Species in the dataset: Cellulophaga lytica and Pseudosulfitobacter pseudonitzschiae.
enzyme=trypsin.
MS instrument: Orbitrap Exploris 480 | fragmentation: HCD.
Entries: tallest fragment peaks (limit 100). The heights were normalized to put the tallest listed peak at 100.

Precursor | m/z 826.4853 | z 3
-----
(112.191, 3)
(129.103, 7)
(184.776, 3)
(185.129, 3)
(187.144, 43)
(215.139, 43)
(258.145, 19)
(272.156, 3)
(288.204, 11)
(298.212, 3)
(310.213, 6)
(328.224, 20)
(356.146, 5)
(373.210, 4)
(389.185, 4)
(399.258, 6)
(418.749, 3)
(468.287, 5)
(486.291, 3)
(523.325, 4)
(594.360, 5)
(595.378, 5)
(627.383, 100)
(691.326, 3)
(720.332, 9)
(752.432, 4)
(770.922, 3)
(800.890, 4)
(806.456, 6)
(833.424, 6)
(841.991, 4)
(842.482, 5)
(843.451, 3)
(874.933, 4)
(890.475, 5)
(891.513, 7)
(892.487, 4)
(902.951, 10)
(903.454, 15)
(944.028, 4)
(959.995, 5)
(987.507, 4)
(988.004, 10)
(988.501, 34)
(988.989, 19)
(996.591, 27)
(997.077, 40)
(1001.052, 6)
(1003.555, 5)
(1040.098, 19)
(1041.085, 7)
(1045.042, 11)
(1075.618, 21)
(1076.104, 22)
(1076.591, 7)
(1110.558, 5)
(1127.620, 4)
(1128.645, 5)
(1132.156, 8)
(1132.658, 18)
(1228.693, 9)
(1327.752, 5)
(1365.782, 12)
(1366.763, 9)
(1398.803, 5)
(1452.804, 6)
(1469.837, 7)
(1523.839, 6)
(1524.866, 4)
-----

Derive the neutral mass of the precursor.
2476.434 Da [(m/z − 1.00728) × 3].

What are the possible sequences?
TLLASPLVAAAAAVTGKVTDPRELL, near certain, 99%

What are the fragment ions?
{"y5": 627.38, "a2": 187.14, "b2": 215.14, "y20^2+": 996.59, "y22^2+": 1075.62, "b3": 328.22, "y21^2+": 1040.10, "VTG internal": 258.15, "b13-H2O": 1132.66, "y11": 1228.69, "y23^2+": 1132.16, "y18^2+": 891.51, "y14": 1469.84, "b4": 399.26, "y15-NH3": 1523.84, "y16^2+": 806.46, "b3-H2O": 310.21, "y14-NH3": 1452.80, "y13": 1398.80, "y12": 1327.75, "b5-H2O": 468.29, "PLVAAA internal": 523.33, "y17^2+": 841.99, "LLA internal": 298.21, "y7": 843.45, "b5": 486.29, "LA internal": 185.13}

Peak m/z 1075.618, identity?
The signal at m/z 1075.618 corresponds to y22^2+, namely the last 22 residues (ASPLVAAAAAVTGKVTDPRELL), charge 2+.

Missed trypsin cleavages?
n = 2; after K17 and R22.

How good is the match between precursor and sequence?
Calc. m/z 826.4828, error +3.1 ppm.

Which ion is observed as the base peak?
m/z 627.383 corresponds to y5, i.e. the last 5 residues (PRELL), charge 1+.